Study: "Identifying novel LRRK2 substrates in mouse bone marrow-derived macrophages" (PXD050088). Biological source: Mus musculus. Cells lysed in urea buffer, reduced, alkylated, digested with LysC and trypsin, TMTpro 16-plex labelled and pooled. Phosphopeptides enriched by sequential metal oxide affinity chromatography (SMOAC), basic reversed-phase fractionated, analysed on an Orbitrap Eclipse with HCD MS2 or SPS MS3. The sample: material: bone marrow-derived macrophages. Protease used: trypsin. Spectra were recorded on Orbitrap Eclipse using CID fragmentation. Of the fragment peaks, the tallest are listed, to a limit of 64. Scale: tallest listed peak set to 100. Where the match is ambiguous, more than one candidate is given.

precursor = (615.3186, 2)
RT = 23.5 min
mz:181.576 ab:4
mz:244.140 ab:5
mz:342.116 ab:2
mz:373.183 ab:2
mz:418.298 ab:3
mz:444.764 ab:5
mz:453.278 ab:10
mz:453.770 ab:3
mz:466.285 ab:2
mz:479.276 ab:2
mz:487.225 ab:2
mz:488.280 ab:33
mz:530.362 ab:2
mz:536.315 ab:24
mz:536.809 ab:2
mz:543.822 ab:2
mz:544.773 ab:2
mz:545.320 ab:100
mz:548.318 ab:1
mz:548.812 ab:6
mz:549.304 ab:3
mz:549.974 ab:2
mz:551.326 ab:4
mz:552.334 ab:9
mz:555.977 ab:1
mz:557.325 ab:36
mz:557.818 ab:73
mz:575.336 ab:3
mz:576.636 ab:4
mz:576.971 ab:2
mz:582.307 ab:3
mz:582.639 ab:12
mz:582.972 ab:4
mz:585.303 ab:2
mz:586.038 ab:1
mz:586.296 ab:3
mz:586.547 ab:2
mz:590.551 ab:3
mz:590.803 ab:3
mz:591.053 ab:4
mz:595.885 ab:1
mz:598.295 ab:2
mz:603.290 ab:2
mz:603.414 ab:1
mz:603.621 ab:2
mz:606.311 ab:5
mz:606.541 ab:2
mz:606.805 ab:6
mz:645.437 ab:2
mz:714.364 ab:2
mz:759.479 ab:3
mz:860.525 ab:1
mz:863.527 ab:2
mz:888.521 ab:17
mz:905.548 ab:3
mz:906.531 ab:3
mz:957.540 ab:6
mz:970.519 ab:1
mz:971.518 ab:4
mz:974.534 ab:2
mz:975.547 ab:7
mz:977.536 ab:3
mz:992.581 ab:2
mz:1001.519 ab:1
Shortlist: {"[TMTpro]-LARNES[Phospho]R": "90%"}
Mass error: -1.9 ppm
Bonds covered: 4 of 6
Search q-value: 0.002
Protein's organism: Mus musculus
Measured neutral mass: 1228.623 Da
Stretches of unproven order: A2-R3, S6-R7
Ions assigned: b5 (888.521), precursor-NH3(2+) (606.805), b6-H3PO4 (957.540), b5(2+) (444.764), precursor-H2O(2+) (606.311), y2-H3PO4 (244.140), b4 (759.479), b1 (418.298), y4-H3PO4 (487.225), y3-H3PO4 (373.183), y2 (342.116), b3 (645.437), y6-H3PO4 (714.364), b6-H3PO4(2+) (479.276), a5 (860.525)